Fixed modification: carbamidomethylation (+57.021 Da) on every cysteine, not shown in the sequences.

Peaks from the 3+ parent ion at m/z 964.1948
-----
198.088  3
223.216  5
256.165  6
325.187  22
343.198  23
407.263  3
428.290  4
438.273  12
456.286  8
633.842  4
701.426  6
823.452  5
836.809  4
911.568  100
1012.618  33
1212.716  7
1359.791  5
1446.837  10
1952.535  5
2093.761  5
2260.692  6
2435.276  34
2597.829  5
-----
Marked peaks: 701.426 [y6], 911.568 [y8], 1012.618 [y9], 1212.716 [y11], 1359.791 [y12], 1446.837 [y13], 2435.276 [y22], 256.165 [b3], 343.198 [b4], 456.286 [b5], 325.187 [b4-H2O], 438.273 [b5-H2O], 428.290 [a5]
Best match: ALASIGFLNEKDGQSFSITPLGELVRK
How sure: probable, 90%
Calculated monoisotopic mass: 2889.5600 Da | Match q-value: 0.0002 | Protein: O-methyltransferase, family 2 (NVIE_023730, A0A060HMC5) | Location: 59-85 | Species: Nitrososphaera viennensis | Measured neutral mass: 2889.563 Da | Order not fixed by the main ion series: A1-A3, G6-Q14, S17-I18, P20-L21, G22-K27

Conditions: Source organism: Nitrososphaera viennensis EN76. Experimental condition: strain: EN76; material: cells; treatment: copper limitation (TETA chelator); time: 13 days; extract: TRIzol protein extract. Proteolytic enzyme: trypsin. Recorded on Q Exactive Plus. Charge deconvolution was applied to those fragments whose charge was readable.